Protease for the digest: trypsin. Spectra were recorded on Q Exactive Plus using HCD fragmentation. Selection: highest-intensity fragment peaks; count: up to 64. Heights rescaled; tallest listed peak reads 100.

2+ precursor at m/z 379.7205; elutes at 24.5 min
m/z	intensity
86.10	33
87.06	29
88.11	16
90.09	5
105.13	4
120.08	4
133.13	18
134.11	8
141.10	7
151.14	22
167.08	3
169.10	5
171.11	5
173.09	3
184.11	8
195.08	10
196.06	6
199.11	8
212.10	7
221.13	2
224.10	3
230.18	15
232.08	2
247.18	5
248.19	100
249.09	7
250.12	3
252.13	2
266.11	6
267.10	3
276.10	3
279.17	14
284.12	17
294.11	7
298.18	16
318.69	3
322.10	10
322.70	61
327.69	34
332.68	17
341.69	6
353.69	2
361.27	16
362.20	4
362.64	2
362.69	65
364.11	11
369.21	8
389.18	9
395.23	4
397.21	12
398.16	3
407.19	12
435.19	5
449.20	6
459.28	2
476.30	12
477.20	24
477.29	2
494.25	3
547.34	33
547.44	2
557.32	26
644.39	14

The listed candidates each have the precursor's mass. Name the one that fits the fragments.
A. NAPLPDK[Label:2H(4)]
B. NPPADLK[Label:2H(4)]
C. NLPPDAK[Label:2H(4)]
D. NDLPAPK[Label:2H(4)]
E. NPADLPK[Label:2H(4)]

Answer: E

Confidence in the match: 0.99
Explained peaks: 248.19: y(2), 322.70: y(6)^2, 86.10: immonium L/I, 547.34: y(5), 87.06: a(1), 151.14: y(1), 133.13: y(1)-18, 284.12: PAD internal, 361.27: y(3), 230.18: y(2)-18, 644.39: y(6), 397.21: PADL internal, 476.30: y(4), 195.08: b(2)-17, 184.11: a(2), 134.11: y(1)-17, 212.10: b(2), 141.10: PA-28 internal, 266.11: b(3)-17, 169.10: PA internal, 398.16: b(4), 459.28: y(4)-17